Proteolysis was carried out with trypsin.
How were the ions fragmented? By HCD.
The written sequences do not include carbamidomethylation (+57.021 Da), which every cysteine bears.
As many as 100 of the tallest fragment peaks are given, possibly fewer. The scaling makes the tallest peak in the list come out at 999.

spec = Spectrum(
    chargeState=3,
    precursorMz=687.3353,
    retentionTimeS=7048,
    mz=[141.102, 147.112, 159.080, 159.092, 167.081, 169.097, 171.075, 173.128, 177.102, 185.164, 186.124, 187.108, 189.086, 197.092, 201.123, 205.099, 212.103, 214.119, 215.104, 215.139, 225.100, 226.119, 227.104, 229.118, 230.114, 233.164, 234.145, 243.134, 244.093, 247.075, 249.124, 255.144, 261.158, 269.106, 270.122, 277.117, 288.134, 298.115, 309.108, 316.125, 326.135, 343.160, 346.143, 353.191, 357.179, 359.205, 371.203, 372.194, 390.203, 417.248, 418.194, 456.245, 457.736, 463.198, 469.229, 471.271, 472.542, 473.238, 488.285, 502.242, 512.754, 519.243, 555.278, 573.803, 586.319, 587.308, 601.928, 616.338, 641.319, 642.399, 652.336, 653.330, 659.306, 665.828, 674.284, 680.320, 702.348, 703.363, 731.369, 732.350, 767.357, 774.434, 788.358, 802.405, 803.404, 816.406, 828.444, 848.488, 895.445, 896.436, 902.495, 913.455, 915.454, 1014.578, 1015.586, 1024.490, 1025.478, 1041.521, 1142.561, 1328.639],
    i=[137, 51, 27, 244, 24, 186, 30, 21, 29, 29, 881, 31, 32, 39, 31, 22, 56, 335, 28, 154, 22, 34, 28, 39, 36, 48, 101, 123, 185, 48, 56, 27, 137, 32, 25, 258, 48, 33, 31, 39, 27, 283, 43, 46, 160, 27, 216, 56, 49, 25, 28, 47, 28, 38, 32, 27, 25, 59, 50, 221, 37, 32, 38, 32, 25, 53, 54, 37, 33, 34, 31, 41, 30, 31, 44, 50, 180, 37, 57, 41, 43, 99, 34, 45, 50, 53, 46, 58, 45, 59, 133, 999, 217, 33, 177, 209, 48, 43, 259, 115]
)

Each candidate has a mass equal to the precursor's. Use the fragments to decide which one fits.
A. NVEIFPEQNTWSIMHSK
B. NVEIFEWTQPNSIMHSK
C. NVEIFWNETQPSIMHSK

Candidate B: NVEIFEWTQPNSIMHSK. A count of matched b and y ions gives 8 for A, 13 for B and 8 for C.

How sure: 99%
Assignments: 147.112 y1, 159.092 W immonium, 173.128 int SI-CO, 177.102 y3-H2O++, 186.124 a2, 197.092 b2-NH3, 201.123 int SI, 212.103 int PN, 214.119 b2, 215.139 int EI-CO, 225.100 int HS, 226.119 int QP, 229.118 int VE, 230.114 int TQ, 233.164 int IF-CO, 234.145 y2, 243.134 int EI, 249.124 int FE-CO, 261.158 int IF, 269.106 int MH, 270.122 int WT-H2O, 277.117 int FE, 288.134 int WT, 326.135 b3-NH3, 343.160 b3, 353.191 y3-H2O, 371.203 y3, 372.194 int EIF-H2O, 390.203 int EIF, 456.245 b4, 463.198 int FEW, 502.242 y4, 519.243 int EIFE, 680.320 int PNSIMH, 732.350 b6, 816.406 y7, 895.445 y8-H2O, 896.436 y8-NH3, 913.455 y8, 1024.490 y9-NH3, 1041.521 y9, 1142.561 y10, 1328.639 y11